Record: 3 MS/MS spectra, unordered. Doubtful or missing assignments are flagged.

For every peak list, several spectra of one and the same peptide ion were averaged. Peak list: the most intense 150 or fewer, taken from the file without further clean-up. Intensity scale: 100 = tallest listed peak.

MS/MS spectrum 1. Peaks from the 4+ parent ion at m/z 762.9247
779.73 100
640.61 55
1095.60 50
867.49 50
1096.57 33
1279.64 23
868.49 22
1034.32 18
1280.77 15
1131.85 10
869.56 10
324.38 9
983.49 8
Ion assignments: b10++ (640.61), y11++ (779.73), b6-H2O (867.49), b6-H2O iso1 (868.49), y16++ (1034.32), b8 (1095.60), b8 iso1 (1096.57), b18++ (1131.85), b10 (1279.64), b10 iso1 (1280.77)
First choice: [iTRAQ4plex]-YSEITFPILAPDPATNK[iTRAQ4plex]DVHFLK[iTRAQ4plex] [0.60]; alternatively anything else [0.40]

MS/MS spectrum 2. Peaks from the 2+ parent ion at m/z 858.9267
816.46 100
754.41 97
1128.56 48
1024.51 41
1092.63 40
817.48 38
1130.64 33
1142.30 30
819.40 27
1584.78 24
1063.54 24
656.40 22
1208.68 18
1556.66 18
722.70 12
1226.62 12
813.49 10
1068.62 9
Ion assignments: y11++ (656.40), b5 (754.41), y7 (816.46), y7 iso1 (817.48), b8 (1128.56), b9-NH3 (1226.62)
First choice: [iTRAQ4plex]-NFYANFQVDEIGR [0.90]

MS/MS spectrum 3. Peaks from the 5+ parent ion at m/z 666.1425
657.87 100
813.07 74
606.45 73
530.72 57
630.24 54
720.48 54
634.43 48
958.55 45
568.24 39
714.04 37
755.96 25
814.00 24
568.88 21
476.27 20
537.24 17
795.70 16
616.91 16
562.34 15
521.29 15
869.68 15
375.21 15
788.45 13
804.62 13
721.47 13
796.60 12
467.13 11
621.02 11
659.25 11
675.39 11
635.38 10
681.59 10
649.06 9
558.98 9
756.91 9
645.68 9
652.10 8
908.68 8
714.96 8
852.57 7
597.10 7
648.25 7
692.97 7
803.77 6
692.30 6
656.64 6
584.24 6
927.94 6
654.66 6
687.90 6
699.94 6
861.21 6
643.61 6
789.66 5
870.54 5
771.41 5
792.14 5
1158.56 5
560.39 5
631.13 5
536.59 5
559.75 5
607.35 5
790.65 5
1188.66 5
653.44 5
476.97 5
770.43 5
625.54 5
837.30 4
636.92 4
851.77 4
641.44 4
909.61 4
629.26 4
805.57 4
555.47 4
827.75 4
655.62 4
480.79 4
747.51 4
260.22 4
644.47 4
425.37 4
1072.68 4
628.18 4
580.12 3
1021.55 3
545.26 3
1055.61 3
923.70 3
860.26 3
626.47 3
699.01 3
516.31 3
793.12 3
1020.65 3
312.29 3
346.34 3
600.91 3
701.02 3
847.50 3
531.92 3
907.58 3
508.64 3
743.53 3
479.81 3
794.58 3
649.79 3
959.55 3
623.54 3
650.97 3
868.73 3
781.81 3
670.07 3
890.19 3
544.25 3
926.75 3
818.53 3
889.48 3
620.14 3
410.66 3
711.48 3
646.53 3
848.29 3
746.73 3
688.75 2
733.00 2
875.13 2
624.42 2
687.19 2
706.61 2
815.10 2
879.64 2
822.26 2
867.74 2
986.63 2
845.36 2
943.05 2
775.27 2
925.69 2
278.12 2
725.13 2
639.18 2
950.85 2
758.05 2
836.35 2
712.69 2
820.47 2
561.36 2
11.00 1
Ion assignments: b13+++ (568.24), b9++ (616.91), b15+++ (630.24), y15+++ or y9++ (634.43), b10++ (645.68), b11++ (714.04), y11++ (720.48), y12++ (755.96), b12++ (795.70), y13++ (813.07), y5 (820.47), b7 (847.50), y14++ (869.68)
First choice: [iTRAQ4plex]-SQAETGEIK[iTRAQ4plex]GHYLNATAGTC[Carbamidomethyl]EEMIK[iTRAQ4plex]R [0.98]

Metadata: The sample material stems from Arabidopsis thaliana. Fragmentation: CID. Expect fragment mass errors of up to 0.5 m/z.